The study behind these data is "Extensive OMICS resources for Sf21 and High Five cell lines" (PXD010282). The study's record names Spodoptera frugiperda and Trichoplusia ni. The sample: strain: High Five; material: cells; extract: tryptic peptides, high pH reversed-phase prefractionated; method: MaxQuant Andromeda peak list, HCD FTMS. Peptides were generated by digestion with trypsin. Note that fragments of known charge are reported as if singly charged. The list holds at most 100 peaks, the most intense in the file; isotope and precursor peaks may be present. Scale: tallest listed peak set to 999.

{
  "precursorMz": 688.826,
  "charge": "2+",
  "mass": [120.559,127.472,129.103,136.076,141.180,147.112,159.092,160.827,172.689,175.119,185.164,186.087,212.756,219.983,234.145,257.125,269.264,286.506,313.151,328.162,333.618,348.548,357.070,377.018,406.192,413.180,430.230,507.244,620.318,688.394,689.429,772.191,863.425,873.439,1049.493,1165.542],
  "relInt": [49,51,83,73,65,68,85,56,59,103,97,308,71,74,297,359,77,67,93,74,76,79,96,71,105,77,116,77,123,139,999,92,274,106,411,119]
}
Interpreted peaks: y1-H2O 129.103 | y1 147.112 | immonium W 159.092 | b2 186.087 | y2 234.145 | b3 257.125 | b4 328.162 | y4 406.192 | y5 507.244 | y6 620.318 | y8 863.425 | y9 1049.493
Best candidate: ANAAWNELTGN[Deamidated]SK, 99%
PTMs: deamidation on N11; Elemental formula: C58H89N17O22; Backbone bonds with an ion: 9 of 12; Order not shown by the fragments: A1-N2, N6-E7, G10-N11